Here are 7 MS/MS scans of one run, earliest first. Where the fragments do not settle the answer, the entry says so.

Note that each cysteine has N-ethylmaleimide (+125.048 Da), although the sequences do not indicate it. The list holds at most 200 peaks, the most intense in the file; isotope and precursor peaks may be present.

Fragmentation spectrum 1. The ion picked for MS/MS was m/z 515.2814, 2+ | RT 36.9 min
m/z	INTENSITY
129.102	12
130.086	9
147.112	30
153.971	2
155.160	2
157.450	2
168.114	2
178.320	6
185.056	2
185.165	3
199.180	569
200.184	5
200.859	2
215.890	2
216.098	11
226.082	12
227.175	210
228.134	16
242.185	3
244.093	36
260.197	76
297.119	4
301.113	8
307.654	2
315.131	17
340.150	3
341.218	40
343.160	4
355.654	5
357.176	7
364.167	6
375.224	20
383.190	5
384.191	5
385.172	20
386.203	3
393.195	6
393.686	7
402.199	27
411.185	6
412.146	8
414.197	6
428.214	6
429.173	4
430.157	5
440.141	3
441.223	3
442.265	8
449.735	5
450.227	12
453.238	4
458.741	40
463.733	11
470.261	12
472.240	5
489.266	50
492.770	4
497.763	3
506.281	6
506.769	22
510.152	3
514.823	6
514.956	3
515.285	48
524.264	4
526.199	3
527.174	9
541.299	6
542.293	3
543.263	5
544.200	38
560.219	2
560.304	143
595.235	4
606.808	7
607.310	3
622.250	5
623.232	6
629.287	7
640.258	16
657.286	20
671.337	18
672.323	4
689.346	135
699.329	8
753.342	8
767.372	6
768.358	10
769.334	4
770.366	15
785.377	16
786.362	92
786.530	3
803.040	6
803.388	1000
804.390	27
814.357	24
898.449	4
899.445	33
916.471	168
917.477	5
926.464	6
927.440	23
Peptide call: LLNEANDLK
P(correct): 99%
Calculated monoisotopic mass: 1028.5502 Da | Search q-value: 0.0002 | Residues whose order the peaks leave open: none
Marked peaks:
129.102: y1-H2O
130.086: y1-NH3
147.112: y1
199.180: a2
200.184: a2 M+1
216.098: internal-NE-CO
226.082: internal-NE-H2O
227.175: b2
228.134: internal-LN
242.185: y2-H2O
244.093: internal-NE
260.197: y2
297.119: internal-NEA-H2O
301.113: internal-AND
315.131: internal-NEA
341.218: b3
343.160: internal-NDL
357.176: internal-LNE
375.224: y3
393.195: y7-H2O++
393.686: y7-NH3++
402.199: y7++
414.197: internal-ANDL
428.214: internal-LNEA
429.173: internal-NEAN
430.157: internal-EAND
442.265: a4
449.735: y8-H2O++
450.227: y8-NH3++
453.238: b4-NH3
458.741: y8++
470.261: b4
472.240: y4-NH3
489.266: y4
506.281: precursor-H2O++
506.769: precursor-NH3++
515.285: precursor++
541.299: b5
542.293: y5-H2O
560.304: y5
671.337: y6-H2O
672.323: y6-NH3
689.346: y6
753.342: b7-NH3
770.366: b7
785.377: y7-H2O
786.362: y7-NH3
803.388: y7
804.390: y7 M+1
899.445: y8-NH3
916.471: y8
917.477: y8 M+1

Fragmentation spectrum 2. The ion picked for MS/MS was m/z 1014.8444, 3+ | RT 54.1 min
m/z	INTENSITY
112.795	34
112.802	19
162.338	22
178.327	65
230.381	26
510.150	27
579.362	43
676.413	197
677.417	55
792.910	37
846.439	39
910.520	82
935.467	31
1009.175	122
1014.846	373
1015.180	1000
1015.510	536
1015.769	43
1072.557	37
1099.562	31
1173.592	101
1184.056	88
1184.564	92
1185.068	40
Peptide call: RPFSLSSAPETPTSPSASSSSAPHPPPLPR
P(correct): 60%
Not ruled out: something else (40%)
Marked peaks:
579.362: y5
676.413: y6
677.417: y6 M+1
792.910: y16++
846.439: b8
910.520: y8
935.467: y19++
1009.175: precursor-NH3+++
1014.846: precursor+++
1015.180: precursor+++ M+1
1015.510: precursor+++ M+2
1072.557: b10
1173.592: b11
1184.056: b24++
1184.564: b24++ M+1
1185.068: b24++ M+2

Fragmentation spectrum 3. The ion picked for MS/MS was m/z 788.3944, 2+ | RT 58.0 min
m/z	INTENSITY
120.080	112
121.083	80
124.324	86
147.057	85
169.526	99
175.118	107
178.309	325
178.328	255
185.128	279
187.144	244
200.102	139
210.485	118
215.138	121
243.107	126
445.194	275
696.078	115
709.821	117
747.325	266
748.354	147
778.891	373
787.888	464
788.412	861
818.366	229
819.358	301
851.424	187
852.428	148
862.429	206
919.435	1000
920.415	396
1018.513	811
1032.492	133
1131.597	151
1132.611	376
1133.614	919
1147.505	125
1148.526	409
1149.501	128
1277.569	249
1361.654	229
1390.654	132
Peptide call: TLDDIVGNTETIER
P(correct): 90%
Calculated monoisotopic mass: 1574.7788 Da | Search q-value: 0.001 | Residues whose order the peaks leave open: T1-L2, N8-E13
Marked peaks:
175.118: y1
187.144: a2
215.138: b2
445.194: b4
862.429: y7
919.435: y8
1018.513: y9
1131.597: y10
1361.654: y12

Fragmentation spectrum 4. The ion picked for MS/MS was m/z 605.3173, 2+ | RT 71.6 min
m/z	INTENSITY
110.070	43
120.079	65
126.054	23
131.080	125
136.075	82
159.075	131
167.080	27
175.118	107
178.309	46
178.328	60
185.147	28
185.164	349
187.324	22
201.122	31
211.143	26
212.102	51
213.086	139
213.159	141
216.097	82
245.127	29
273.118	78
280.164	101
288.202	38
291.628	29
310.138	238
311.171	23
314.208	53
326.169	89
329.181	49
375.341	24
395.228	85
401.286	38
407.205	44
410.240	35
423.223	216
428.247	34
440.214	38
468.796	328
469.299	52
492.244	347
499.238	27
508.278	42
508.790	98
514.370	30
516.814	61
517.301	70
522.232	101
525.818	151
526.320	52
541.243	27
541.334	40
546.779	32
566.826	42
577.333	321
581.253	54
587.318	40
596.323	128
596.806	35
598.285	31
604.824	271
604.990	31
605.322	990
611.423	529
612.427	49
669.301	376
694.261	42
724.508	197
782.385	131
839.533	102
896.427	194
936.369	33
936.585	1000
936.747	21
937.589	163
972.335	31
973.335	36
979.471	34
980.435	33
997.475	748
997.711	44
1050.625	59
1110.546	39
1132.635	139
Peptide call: VITNIFDTMR
P(correct): 99%
Calculated monoisotopic mass: 1208.6223 Da | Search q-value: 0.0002 | Residues whose order the peaks leave open: T8-M9
Marked peaks:
120.079: immonium F
175.118: y1
185.164: a2
213.159: b2
311.171: internal-ITN-H2O
314.208: b3
329.181: internal-ITN
407.205: y3
410.240: b4-H2O
428.247: b4
499.238: y8++
522.232: y4
541.334: b5
546.779: y9-H2O++
596.806: precursor-NH3++
669.301: y5
782.385: y6
896.427: y7
979.471: y8-H2O
980.435: y8-NH3
997.475: y8
1110.546: y9
Probably mixed in: SANPDLPILIR, 2+, precursor 604.85. Ions: b2 159.075, b3 273.118, y2 288.202, y3 401.286, y4 514.370, b6 598.285, y5 611.423, y6 724.508, y7 839.533, y8 936.585, y9 1050.625

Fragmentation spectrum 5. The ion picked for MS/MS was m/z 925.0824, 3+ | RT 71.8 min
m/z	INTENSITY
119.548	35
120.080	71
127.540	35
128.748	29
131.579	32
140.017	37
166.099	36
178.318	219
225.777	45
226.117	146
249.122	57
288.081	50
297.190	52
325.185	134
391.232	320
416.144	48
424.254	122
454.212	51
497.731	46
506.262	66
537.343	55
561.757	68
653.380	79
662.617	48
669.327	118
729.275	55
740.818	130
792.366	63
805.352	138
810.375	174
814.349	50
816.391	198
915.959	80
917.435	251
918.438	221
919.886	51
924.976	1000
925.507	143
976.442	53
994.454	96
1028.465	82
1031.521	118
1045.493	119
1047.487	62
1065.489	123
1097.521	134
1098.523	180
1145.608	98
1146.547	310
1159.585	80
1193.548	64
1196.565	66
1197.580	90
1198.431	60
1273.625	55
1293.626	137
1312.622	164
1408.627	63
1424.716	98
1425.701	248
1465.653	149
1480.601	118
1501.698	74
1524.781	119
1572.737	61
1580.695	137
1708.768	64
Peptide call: SPISSHSNPSAGADGDFTQTFYDPFK
P(correct): 99%
Calculated monoisotopic mass: 2772.2304 Da | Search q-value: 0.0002 | Residues whose order the peaks leave open: S1-N8, P24-K26
Marked peaks:
120.080: immonium F
249.122: internal-FT
288.081: internal-DGD
391.232: y3
454.212: b9++
497.731: b10++
506.262: y4
561.757: b12++
669.327: y5
740.818: b16++
792.366: b8-H2O
805.352: b17-H2O++
810.375: b8
814.349: b17++
816.391: y6
917.435: y7
918.438: y7 M+1
919.886: b19-H2O++
976.442: b10-H2O
994.454: b10
1028.465: y8-NH3
1045.493: y8
1047.487: b11-H2O
1065.489: b11
1146.547: y9
1193.548: b13
1293.626: y10
1408.627: y11
1465.653: y12
1480.601: b16
1580.695: y13
1708.768: y15

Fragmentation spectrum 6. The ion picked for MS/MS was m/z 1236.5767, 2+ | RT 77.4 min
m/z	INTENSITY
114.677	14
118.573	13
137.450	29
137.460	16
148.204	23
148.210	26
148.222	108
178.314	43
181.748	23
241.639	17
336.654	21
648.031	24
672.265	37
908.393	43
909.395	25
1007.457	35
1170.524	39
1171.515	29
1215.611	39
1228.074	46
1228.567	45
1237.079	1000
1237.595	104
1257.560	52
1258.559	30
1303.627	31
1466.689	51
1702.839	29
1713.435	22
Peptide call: CVTNEVHVYSPSNWEAGIVDK
P(correct): 90%
Calculated monoisotopic mass: 2471.1427 Da | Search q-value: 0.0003 | Residues whose order the peaks leave open: C1-E5, V6-H7, P11-K21
Marked peaks:
672.265: b5
908.393: b7
909.395: b7 M+1
1007.457: b8
1170.524: b9
1215.611: y11
1228.074: precursor-NH3++
1228.567: precursor-NH3++ M+1
1257.560: b10
1258.559: b10 M+1

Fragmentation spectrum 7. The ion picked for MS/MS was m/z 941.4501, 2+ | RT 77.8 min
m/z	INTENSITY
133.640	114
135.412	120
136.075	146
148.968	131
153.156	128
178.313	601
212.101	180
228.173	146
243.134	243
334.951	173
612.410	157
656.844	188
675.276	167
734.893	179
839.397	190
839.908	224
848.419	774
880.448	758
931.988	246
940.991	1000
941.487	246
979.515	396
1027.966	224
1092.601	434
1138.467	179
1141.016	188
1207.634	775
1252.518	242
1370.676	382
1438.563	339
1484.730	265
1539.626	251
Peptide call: ADPNNYDLVDYVNTLR
P(correct): 90%
Calculated monoisotopic mass: 1880.8905 Da | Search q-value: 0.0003 | Residues whose order the peaks leave open: A1-D2, P3-N4, D10-R16
Marked peaks:
136.075: immonium Y
212.101: internal-PN
675.276: b6
839.908: y14-NH3++
848.419: y14++
880.448: y7
979.515: y8
1092.601: y9
1207.634: y10
1370.676: y11
1484.730: y12

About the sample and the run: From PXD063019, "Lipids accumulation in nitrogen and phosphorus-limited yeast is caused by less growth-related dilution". The study covers Yarrowia lipolytica and Rhodotorula toruloides. Recorded for this sample: strain: IFO0880; material: cells; method: label-free data-dependent acquisition, Orbitrap Fusion Lumos. Protein cleavage by trypsin. Fragmentation | HCD.